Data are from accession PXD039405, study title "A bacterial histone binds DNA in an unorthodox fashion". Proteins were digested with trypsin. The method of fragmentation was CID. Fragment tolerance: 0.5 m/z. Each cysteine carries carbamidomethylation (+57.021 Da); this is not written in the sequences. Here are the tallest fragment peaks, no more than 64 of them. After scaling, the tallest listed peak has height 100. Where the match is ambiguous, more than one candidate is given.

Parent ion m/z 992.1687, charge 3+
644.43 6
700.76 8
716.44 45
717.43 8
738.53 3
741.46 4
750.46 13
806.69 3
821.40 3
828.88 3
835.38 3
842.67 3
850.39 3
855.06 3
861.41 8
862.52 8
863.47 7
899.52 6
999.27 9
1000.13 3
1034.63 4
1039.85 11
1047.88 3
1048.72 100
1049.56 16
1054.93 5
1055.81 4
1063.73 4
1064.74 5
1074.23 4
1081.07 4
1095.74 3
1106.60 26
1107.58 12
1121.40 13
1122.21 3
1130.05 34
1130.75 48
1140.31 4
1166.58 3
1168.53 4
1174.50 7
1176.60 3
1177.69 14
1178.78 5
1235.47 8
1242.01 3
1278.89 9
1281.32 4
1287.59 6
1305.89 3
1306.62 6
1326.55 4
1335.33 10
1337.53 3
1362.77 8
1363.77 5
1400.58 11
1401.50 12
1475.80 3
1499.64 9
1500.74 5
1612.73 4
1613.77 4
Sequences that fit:
* TYCGDHDPLDILVLGQAQVYPLSIMR: 99%
Modifications: only the fixed ones | Theoretical neutral mass: 2973.4728 Da | Backbone bonds with an ion: 14 of 25 | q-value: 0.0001 | Source protein: Inorganic pyrophosphatase (ppa, A0A1Z3NBQ6) | Residues: 62-87 | Species: Bdellovibrio bacteriovorus | Measured neutral mass: 2973.484 Da
Annotation: y6 = 716.44 | y9 = 1106.60 | y10 = 1177.69 | y12 = 1362.77 | y13 = 1475.80 | y13^2 = 738.53 | y19^2 = 1063.73 | b10 = 1174.50 | b11 = 1287.59 | b12^2 = 700.76 | b13 = 1499.64 | b13^2 = 750.46 | b14 = 1612.73 | b16^2 = 899.52 | b18^2 = 999.27 | b19^2 = 1048.72 | b20^2 = 1130.05 | b22^2 = 1235.47 | b23^2 = 1278.89 | b24^2 = 1335.33 | y7-H2O = 861.41 | b19-H2O^2 or b19-NH3^2 = 1039.85 | y20^2 or b20-H2O^2 = 1121.40 | b12 or b25^2 = 1400.58 | y6 13C = 717.43 | y9 13C = 1107.58 | y12 13C = 1363.77 | b13 13C = 1500.74 | b14 13C = 1613.77